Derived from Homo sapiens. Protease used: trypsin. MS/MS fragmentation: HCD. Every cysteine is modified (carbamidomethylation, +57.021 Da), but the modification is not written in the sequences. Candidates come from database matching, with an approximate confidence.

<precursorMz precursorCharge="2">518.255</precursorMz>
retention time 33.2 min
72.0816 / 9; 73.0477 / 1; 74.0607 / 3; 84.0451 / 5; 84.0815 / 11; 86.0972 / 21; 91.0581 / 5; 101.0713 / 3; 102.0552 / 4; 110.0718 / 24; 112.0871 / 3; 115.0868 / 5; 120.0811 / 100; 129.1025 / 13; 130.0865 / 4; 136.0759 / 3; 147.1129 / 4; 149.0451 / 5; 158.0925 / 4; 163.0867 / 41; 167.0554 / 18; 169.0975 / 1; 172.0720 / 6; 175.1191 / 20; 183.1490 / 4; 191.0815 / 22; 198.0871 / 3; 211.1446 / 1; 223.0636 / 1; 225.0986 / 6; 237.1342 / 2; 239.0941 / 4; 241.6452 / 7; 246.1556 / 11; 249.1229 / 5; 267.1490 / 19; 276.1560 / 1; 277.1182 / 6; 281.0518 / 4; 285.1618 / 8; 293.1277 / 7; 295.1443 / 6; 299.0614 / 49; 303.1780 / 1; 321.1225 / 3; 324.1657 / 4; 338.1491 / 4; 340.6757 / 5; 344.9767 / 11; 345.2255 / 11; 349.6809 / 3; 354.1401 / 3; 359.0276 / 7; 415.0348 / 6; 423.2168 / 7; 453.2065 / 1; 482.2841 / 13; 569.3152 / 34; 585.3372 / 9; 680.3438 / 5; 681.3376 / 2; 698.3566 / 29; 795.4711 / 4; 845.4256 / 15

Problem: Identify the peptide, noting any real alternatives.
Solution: [Carbamyl]-FFESHVAR
How sure: near certain, 99%

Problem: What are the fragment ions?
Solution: 72.08 Imm-V; 84.05 Imm-E-18; 102.06 Imm-E; 110.07 Imm-H; 112.09 Imm-R-17; 120.08 Imm-F; 158.09 y1-17; 163.09 a1; 175.12 y1; 191.08 b1; 225.10 int SH; 237.13 int HV; 241.65 y4^2; 246.16 y2; 249.12 int FE-28; 276.16 y5-18^2; 277.12 int FE; 285.16 y5^2; 324.17 int SHV; 338.15 b2; 340.68 y6-18^2; 345.23 y3; 349.68 y6^2; 354.14 int ESH; 423.22 y7^2; 453.21 int ESHV; 482.28 y4; 569.32 y5; 680.34 y6-18; 681.34 y6-17; 698.36 y6; 845.43 y7

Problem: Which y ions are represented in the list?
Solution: y1, y2, y3, y4, y5, y6 and y7.

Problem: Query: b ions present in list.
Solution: b1 and b2.

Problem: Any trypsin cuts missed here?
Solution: No missed sites.